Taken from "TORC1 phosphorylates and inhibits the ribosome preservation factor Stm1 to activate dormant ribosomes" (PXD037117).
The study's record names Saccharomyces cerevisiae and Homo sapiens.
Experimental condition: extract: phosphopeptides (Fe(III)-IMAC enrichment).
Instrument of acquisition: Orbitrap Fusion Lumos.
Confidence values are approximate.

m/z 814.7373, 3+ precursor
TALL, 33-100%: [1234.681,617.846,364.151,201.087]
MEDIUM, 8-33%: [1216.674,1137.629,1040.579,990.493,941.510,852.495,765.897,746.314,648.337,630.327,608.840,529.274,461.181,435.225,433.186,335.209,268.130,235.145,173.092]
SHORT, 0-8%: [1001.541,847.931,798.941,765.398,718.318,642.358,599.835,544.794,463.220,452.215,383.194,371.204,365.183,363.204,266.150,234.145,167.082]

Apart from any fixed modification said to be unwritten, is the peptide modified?
Yes (phosphorylation on S9).

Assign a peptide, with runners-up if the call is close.
AEYVPSTPS[Phospho]PVPPSTPLLSAHSK [98%]

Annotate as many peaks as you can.
234.145: y2, 371.204: y3, 529.274: y5, 642.358: y6, 852.495: y8, 1040.579: y10, 1137.629: y11, 1234.681: y12, 617.846: y12++, 847.931: y16++, 990.493: y19++, 201.087: b2, 364.151: b3, 463.220: b4, 1216.674: y12-H2O, 608.840: y12-H2O++, 798.941: y16-H3PO4++, 941.510: y19-H3PO4++, 173.092: a2, 435.225: a4, 383.194: internal PSTP, 461.181: internal PS[Phospho]PV

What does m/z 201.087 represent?
Ion b2 is the peak at m/z 201.087: the first 2 residues (AE), charge 1+.

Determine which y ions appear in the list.
y2, y3, y5, y6, y8, y10, y11, y12, y16 and y19.